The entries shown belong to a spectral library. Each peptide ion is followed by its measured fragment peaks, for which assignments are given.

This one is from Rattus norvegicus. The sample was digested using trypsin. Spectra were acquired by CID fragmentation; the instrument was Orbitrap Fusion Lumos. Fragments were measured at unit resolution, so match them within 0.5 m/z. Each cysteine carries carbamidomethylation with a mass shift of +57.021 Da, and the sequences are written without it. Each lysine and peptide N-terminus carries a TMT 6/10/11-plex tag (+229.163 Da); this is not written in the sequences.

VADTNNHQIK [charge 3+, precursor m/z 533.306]
	(527.68 | 100) [prec-H2O+++]
	(489.30 | 34) [y2+]
	(515.24 | 31) [b3+]
	(521.81 | 29)
	(555.22 | 27) [b8++]
	(617.44 | 25) [y3+]
	(501.36 | 25)
	(542.39 | 22) [y7++]
	(376.22 | 22) [y1+]
	(491.37 | 19) [b7++]
	(477.38 | 14)
	(844.39 | 13) [b6+]
	(377.64 | 11) [y4++]
	(611.95 | 11) [b9++]
	(499.86 | 11)
	(524.34 | 9)
	(721.12 | 8)
	(546.68 | 8) [b8-NH3++ or b8-H2O++]
	(468.54 | 7)
	(511.69 | 7)
	(720.33 | 7)
	(490.33 | 6) [y2+ 13C]
	(555.86 | 6)
	(482.43 | 5)
	(517.25 | 5)
	(712.09 | 5)
	(730.29 | 5) [b5+]
	(600.31 | 4)
	(408.81 | 4)
	(512.68 | 4)
	(845.41 | 4) [b6+ 13C]
	(516.21 | 4) [b3+ 13C]
	(618.34 | 4) [y3+ 13C]
	(547.36 | 4)
	(907.45 | 3)
	(518.24 | 3)
	(230.12 | 3)
	(360.33 | 3)
	(300.39 | 3)
	(616.37 | 3) [b4+]
	(426.18 | 3)
	(434.83 | 3) [y5++]
	(603.11 | 2)
	(417.85 | 2)
	(519.54 | 2)
	(525.20 | 2)
	(599.35 | 2)
	(747.43 | 2)
	(488.42 | 2)
	(460.36 | 2)
	(627.37 | 2)
	(635.34 | 2) [y9++]
	(722.86 | 2)
	(467.04 | 2)
	(595.25 | 2)
	(500.74 | 2)
	(597.85 | 2)
	(541.05 | 2)
	(685.09 | 2)
	(375.26 | 2)
	(400.19 | 2) [b2+]
	(506.29 | 2)
	(474.35 | 2)
	(379.73 | 2)
Conf.: 99%

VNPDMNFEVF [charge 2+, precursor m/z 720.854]
	(638.32 | 100) [b4-NH3+]
	(588.83 | 49)
	(711.88 | 19) [prec-H2O++]
	(1176.61 | 15) [b8+]
	(775.19 | 10)
	(639.23 | 9) [b4-NH3+ 13C]
	(671.26 | 8)
	(655.29 | 8) [y5+ or b4+]
	(709.00 | 8)
	(900.40 | 8) [b6+]
	(703.05 | 8)
	(539.33 | 7)
	(376.23 | 7) [y3-H2O+]
	(636.66 | 7)
	(781.17 | 6)
	(1047.50 | 6) [b7+]
	(524.26 | 5)
	(692.06 | 5)
	(629.91 | 5)
	(998.35 | 5) [y8+]
	(902.68 | 5)
	(622.67 | 5)
	(562.97 | 5)
	(793.51 | 5)
	(698.16 | 5)
	(835.48 | 5)
	(703.97 | 4)
	(662.33 | 4)
	(605.57 | 4)
	(656.48 | 4)
	(582.23 | 4)
	(709.91 | 4)
	(648.40 | 3)
	(1065.16 | 3)
	(670.09 | 3)
	(540.33 | 3) [b3+]
	(678.38 | 3)
	(945.45 | 3)
	(630.61 | 3)
	(858.29 | 3)
	(786.41 | 3)
	(705.22 | 3)
	(628.00 | 3)
	(687.25 | 3)
	(989.99 | 3)
	(664.39 | 3)
	(654.14 | 3)
	(556.51 | 3)
	(607.47 | 3)
	(613.87 | 3)
	(658.43 | 3)
	(624.35 | 3)
	(693.26 | 3)
	(829.37 | 2)
	(854.49 | 2)
	(637.41 | 2)
	(838.19 | 2)
	(706.76 | 2)
	(589.88 | 2)
	(685.74 | 2)
	(627.08 | 2)
	(688.93 | 2)
	(742.26 | 2)
	(792.68 | 2)
Conf.: 98%